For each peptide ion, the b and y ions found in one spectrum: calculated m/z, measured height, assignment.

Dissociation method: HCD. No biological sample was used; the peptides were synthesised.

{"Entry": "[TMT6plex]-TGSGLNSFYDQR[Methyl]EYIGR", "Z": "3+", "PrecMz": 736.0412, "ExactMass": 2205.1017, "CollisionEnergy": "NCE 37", "mz": [175.119, 232.140, 331.218, 345.224, 388.239, 404.227, 468.257, 475.271, 508.288, 525.770, 532.293, 637.330, 645.377, 724.352, 759.420, 781.373, 846.452, 849.918, 866.426, 909.942, 931.450, 935.506, 938.453, 987.992, 993.520, 1016.502, 1156.584, 1271.611], "height": [17, 10, 7, 6, 3, 2, 100, 5, 12, 2, 17, 11, 15, 2, 11, 1, 10, 4, 1, 1, 3, 3, 5, 2, 4, 6, 1, 12], "annotation": ["y1", "y2", "b1", "y3", "b2", "y6(2+)", "y7(2+)", "b3", "y4", "y8(2+)", "b4", "y5", "b5", "y11(2+)", "b6", "y12(2+)", "b7", "b13(2+)", "y14(2+)", "y15(2+)", "b14(2+)", "y7", "y16(2+)", "b15(2+)", "b8", "b16(2+)", "b9", "b10"]}

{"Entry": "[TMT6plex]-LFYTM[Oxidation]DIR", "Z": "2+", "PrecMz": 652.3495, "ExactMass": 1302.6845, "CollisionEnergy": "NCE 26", "mz": [175.119, 288.203, 343.254, 490.323, 653.386, 754.434, 814.376, 901.469, 961.445, 1016.496, 1129.580], "height": [7, 100, 8, 4, 4, 3, 1, 1, 3, 34, 2], "annotation": ["y1", "y2", "b1", "b2", "b3", "b4", "y6", "b5", "y7", "b6", "b7"]}

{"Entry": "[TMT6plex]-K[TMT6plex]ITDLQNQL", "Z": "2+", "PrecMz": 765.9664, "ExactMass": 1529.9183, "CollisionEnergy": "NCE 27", "mz": [260.160, 374.203, 458.797, 502.262, 515.339, 579.368, 587.428, 615.346, 636.390, 700.419, 801.560, 916.587, 1029.671, 1157.729, 1271.772], "height": [6, 10, 34, 3, 8, 28, 6, 5, 39, 100, 3, 12, 6, 12, 7], "annotation": ["y2", "y3", "b4(2+)", "y4", "b5(2+)", "b6(2+)", "b1", "y5", "b7(2+)", "b8(2+)", "b3", "b4", "b5", "b6", "b7"]}

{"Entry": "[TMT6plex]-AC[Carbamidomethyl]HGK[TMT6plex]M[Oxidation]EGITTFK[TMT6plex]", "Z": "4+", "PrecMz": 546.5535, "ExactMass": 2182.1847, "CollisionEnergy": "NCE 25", "mz": [262.176, 299.652, 312.700, 363.223, 376.276, 387.209, 430.223, 449.230, 486.925, 520.607, 523.344, 554.290, 598.297, 603.313, 624.392, 673.341, 725.440, 729.884, 780.407, 793.455, 830.931, 838.524, 895.545], "height": [9, 4, 9, 13, 39, 4, 17, 43, 100, 61, 74, 35, 9, 9, 57, 9, 65, 43, 13, 4, 4, 4, 4], "annotation": ["y2(2+)", "b3(2+)", "y3(2+)", "y4(2+)", "y1", "b6(3+)", "b7(3+)", "b8(3+)", "b9(3+)", "b10(3+)", "y2", "b11(3+)", "b3", "b12(3+)", "y3", "b8(2+)", "y4", "b9(2+)", "b10(2+)", "y10(2+)", "b11(2+)", "y5", "y6"]}

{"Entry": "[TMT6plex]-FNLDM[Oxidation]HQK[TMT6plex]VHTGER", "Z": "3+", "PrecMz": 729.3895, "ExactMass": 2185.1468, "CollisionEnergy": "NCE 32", "mz": [175.119, 361.183, 377.239, 462.231, 491.282, 528.312, 592.341, 599.290, 660.870, 698.358, 719.393, 734.388, 744.905, 794.440, 866.428, 905.465, 1006.525, 1055.616], "height": [56, 11, 11, 11, 6, 6, 17, 17, 22, 17, 100, 56, 6, 11, 6, 11, 28, 6], "annotation": ["y1", "y3", "b1", "y4", "b2", "y7(2+)", "y8(2+)", "y5", "y9(2+)", "y6", "b4", "y10(2+)", "b8(2+)", "b9(2+)", "b5", "y13(2+)", "b13(2+)", "y7"]}

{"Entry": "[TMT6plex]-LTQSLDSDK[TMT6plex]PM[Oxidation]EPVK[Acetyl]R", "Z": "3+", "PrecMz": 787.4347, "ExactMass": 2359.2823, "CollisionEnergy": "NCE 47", "mz": [175.119, 271.176, 343.254, 345.224, 409.215, 444.302, 541.346, 572.361, 659.393, 670.388, 723.914, 772.477, 887.504, 974.536, 1089.562], "height": [100, 3, 78, 17, 1, 41, 91, 30, 27, 9, 5, 7, 21, 4, 18], "annotation": ["y1", "y4(2+)", "b1", "y2", "y6(2+)", "b2", "y4", "b3", "b4", "y5", "b9(2+)", "b5", "b6", "b7", "b8"]}

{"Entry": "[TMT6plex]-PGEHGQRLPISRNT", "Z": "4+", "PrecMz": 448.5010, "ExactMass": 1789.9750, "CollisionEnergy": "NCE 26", "mz": [325.677, 426.906, 477.242, 513.287, 571.325], "height": [50, 50, 17, 50, 100], "annotation": ["b4(2+)", "y11(3+)", "y4", "b3", "y10(2+)"]}